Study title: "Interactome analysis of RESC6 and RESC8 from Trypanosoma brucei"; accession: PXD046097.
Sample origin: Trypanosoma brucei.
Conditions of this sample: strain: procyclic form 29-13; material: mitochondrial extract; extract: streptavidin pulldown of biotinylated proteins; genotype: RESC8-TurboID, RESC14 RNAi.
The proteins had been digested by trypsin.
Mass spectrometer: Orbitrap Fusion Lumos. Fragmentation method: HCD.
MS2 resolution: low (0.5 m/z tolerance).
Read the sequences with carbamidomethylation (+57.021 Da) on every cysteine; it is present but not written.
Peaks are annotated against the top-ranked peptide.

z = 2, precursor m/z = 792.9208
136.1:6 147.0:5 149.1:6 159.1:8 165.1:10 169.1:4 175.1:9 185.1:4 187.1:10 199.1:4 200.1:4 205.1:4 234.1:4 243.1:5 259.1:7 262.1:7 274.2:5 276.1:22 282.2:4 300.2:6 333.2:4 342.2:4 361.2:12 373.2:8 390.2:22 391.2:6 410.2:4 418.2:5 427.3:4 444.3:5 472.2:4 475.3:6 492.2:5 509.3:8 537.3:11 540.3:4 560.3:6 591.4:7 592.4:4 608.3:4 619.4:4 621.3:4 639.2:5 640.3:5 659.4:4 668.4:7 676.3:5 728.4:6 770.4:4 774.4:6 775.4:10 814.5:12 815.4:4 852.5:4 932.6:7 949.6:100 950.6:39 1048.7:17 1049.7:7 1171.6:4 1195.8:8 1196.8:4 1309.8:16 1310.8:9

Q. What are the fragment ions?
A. 175.1: y1, 274.2: y2, 540.3: y4, 668.4: y5, 852.5: y7, 949.6: y8, 475.3: y8^2, 1048.7: y9, 1195.8: y10, 1309.8: y11, 276.1: b2, 390.2: b3, 537.3: b4, 932.6: y8-NH3, 259.1: b2-NH3, 373.2: b3-NH3, 619.4: b5-NH3, 509.3: a4, 608.3: a5, 391.2: b3 iso1, 950.6: y8 iso1, 1049.7: y9 iso1, 1196.8: y10 iso1, 1310.8: y11 iso1

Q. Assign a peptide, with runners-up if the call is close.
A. FQNFVPAIQHEVR
Match confidence: very high, 99%

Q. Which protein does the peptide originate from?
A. Lanosterol 14-alpha-demethylase (Tb11.02.4080, Q385E8), residues 139 to 151.